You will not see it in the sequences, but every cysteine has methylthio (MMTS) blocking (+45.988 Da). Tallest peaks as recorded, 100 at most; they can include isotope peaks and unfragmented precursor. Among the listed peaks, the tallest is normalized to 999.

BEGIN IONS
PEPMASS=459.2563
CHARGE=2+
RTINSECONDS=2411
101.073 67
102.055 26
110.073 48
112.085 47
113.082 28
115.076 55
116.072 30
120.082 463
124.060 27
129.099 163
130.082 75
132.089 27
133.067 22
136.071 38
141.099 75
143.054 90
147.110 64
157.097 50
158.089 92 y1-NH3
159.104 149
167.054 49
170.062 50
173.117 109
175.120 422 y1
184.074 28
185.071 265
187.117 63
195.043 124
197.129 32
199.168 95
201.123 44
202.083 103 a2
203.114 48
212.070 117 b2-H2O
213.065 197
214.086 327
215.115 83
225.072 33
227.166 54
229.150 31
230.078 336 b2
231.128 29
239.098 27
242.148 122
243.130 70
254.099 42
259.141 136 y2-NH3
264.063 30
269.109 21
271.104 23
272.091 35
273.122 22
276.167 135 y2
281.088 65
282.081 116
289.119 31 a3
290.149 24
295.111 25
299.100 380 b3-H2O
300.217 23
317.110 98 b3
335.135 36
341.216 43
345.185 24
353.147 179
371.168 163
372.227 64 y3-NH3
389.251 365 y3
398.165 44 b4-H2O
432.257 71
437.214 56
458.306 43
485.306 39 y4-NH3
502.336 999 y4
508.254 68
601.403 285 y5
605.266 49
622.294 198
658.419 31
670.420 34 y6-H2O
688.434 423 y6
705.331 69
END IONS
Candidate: DNSVILTR, probability 99%
Modified residues: none | Theoretical neutral mass: 916.4978 Da | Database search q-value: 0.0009 | Neutral mass: 916.498 Da | Order not shown by the fragments: D1-N2

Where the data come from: Biological source: Solanum tuberosum. Recorded for this sample: material: tuber tissue. Digested with trypsin. For these measurements the instrument was Q Exactive.